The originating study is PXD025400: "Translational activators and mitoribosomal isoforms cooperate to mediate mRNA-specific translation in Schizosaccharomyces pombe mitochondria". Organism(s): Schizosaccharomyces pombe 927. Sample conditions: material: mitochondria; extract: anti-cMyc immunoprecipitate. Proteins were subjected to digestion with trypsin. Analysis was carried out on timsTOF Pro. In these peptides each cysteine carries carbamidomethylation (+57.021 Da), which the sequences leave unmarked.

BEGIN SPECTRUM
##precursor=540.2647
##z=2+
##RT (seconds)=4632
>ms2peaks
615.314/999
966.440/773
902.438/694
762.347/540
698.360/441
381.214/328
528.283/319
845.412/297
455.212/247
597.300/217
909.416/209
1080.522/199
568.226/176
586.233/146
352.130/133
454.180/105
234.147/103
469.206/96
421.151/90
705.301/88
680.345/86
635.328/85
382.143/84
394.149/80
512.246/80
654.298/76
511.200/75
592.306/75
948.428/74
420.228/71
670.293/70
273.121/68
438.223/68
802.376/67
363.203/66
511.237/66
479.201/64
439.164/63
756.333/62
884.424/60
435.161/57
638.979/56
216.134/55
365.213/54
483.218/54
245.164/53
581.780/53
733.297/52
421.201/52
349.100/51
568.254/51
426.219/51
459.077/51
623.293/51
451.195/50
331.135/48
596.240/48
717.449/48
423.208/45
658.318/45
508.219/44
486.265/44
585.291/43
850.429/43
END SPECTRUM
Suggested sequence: IGFM(ox)SFFSK [99%]
Precursor mass error: -0.8 ppm; Explained intensity: 57%; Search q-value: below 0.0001; Source protein: Probable dihydrolipoyllysine-residue succinyltransferase component of 2-oxoglutarate dehydrogenase complex, mitochondrial (kgd2, O94681); Location: 276-284; Taxon: Schizosaccharomyces pombe; Precursor neutral mass: 1078.515 Da; Stretches of unproven order: S8-K9
Peaks accounted for: [(615.314, "y5"), (966.440, "y8"), (902.438, "y8-CH4SO"), (762.347, "y6"), (381.214, "y3"), (528.283, "y4"), (455.212, "y7²⁺"), (597.300, "y5-H2O"), (909.416, "y7"), (352.130, "internal GFM(ox)"), (234.147, "y2"), (469.206, "internal SFFS"), (382.143, "internal FM(ox)S"), (948.428, "y8-H2O"), (363.203, "y3-H2O"), (439.164, "internal GFM(ox)S"), (216.134, "y2-H2O")]